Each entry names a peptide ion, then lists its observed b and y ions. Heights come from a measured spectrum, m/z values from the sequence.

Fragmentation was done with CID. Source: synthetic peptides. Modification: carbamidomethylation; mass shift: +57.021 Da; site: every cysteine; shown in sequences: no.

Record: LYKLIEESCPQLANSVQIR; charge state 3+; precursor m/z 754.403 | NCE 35
[
258.169   1% <y4^2>
277.155   1% <b2>
288.203   9% <y2>
301.685   1% <y5^2>
316.213   1% <b5^2>
394.225   1% <y7^2>
405.250   3% <b3>
416.262   25% <y3>
445.255   1% <b7^2>
450.767   3% <y8^2>
515.330   25% <y4>
518.334   8% <b4>
563.322   99% <y10^2>
568.786   7% <b9^2>
602.362   30% <y5>
617.313   3% <b10^2>
631.418   30% <b5>
643.338   43% <y11^2>
681.342   33% <b11^2>
686.854   23% <y12^2>
716.405   83% <y6>
737.884   52% <b12^2>
760.460   11% <b6>
773.403   22% <b13^2>
787.442   100% <y7>
815.896   29% <y14^2>
830.424   14% <b14^2>
872.438   5% <y15^2>
873.940   20% <b15^2>
889.503   27% <b7>
900.526   30% <y8>
923.474   14% <b16^2>
928.980   14% <y16^2>
976.535   24% <b8>
987.504   18% <b17^2>
993.028   4% <y17^2>
1028.585   4% <y9>
1044.046   20% <b18^2>
1074.560   2% <y18^2>
1125.637   22% <y10>
1136.566   53% <b9>
1233.618   2% <b10>
1285.668   1% <y11>
1361.677   4% <b11>
1372.700   1% <y12>
1474.761   1% <b12>
1545.798   1% <b13>
1743.869   1% <y15>
]

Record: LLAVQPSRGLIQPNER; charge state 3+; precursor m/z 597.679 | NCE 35
[
227.175   8% <b2>
258.132   1% <y4^2>
298.213   7% <b3>
304.162   1% <y2>
322.162   1% <y5^2>
378.704   1% <y6^2>
397.281   6% <b4>
418.204   1% <y3>
433.266   1% <b8^2>
435.246   1% <y7^2>
461.777   1% <b9^2>
515.257   10% <y4>
518.319   6% <b10^2>
525.340   11% <b5>
541.807   1% <y9^2>
574.861   7% <b11^2>
585.323   2% <y10^2>
622.392   1% <b6>
633.849   56% <y11^2>
638.890   10% <b12^2>
643.316   6% <y5>
687.417   1% <b13^2>
697.879   27% <y12^2>
709.424   1% <b7>
747.413   25% <y13^2>
756.400   3% <y6>
782.931   100% <y14^2>
808.960   1% <b15^2>
839.473   5% <y15^2>
865.525   1% <b8>
869.484   1% <y7>
922.547   1% <b9>
926.505   1% <y8>
1035.631   2% <b10>
1148.715   1% <b11>
1276.774   1% <b12>
]

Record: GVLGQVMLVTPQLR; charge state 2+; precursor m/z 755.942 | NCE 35
[
270.181   1% <b3>
288.203   1% <y2>
327.203   5% <b4>
413.761   1% <y7^2>
416.262   1% <y3>
455.261   3% <b5>
479.281   1% <y8^2>
513.314   35% <y4>
554.330   8% <b6>
614.362   100% <y5>
621.355   8% <y11^2>
677.897   6% <y12^2>
685.370   58% <b7>
713.430   26% <y6>
727.432   7% <y13^2>
798.454   47% <b8>
826.515   22% <y7>
897.523   49% <b9>
957.555   17% <y8>
998.570   27% <b10>
1056.623   7% <y9>
1095.623   1% <b11>
1184.682   9% <y10>
1223.682   1% <b12>
1241.703   1% <y11>
1336.766   7% <b13>
1354.787   1% <y12>
]

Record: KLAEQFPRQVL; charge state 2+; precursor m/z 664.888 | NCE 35
[
231.170   2% <y2>
242.186   5% <b2>
313.223   4% <b3>
359.200   2% <b6^2>
359.229   2% <y3>
380.229   1% <y6^2>
442.266   10% <b4>
444.259   1% <y7^2>
485.777   5% <b8^2>
508.780   1% <y8^2>
515.330   9% <y4>
544.298   2% <y9^2>
549.806   22% <b9^2>
570.325   6% <b5>
599.341   100% <b10^2>
600.840   3% <y10^2>
612.383   81% <y5>
717.393   22% <b6>
759.451   46% <y6>
814.446   4% <b7>
887.510   46% <y7>
970.547   7% <b8>
1016.552   22% <y8>
1087.589   61% <y9>
1098.605   1% <b9>
1197.674   2% <b10>
1200.674   32% <y10>
]

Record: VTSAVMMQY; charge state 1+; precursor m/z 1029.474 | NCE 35
[
288.155   1% <b3>
310.140   2% <y2>
359.193   3% <b4>
441.180   5% <y3>
458.261   9% <b5>
572.221   19% <y4>
589.301   35% <b6>
671.289   7% <y5>
720.342   49% <b7>
742.326   3% <y6>
829.358   9% <y7>
848.400   100% <b8>
930.406   1% <y8>
]

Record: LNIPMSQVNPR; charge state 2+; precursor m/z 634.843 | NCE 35
[
228.134   25% <b2>
272.172   8% <y2>
307.174   1% <y5^2>
341.218   17% <b3>
386.215   9% <y3>
416.211   1% <y7^2>
438.271   1% <b4>
464.737   26% <y8^2>
485.283   5% <y4>
521.279   18% <y9^2>
569.312   3% <b5>
578.301   2% <y10^2>
613.342   6% <y5>
656.344   2% <b6>
700.374   6% <y6>
784.402   2% <b7>
831.414   3% <y7>
883.471   6% <b8>
928.467   100% <y8>
997.514   9% <b9>
1041.551   5% <y9>
1094.566   1% <b10>
1155.594   1% <y10>
]

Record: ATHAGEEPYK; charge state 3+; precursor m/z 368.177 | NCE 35
[
147.113   11% <y1>
173.092   6% <b2>
191.098   2% <b4^2>
204.118   22% <y3^2>
219.608   2% <b5^2>
284.130   16% <b6^2>
310.151   12% <b3>
310.176   12% <y2>
333.161   6% <y5^2>
348.651   49% <b7^2>
361.671   29% <y6^2>
381.188   4% <b4>
397.177   9% <b8^2>
397.190   9% <y7^2>
407.229   100% <y3>
438.210   15% <b5>
478.709   14% <b9^2>
516.243   24% <y9^2>
536.271   10% <y4>
567.252   12% <b6>
665.314   2% <y5>
696.295   6% <b7>
722.336   1% <y6>
793.348   1% <b8>
793.373   1% <y7>
]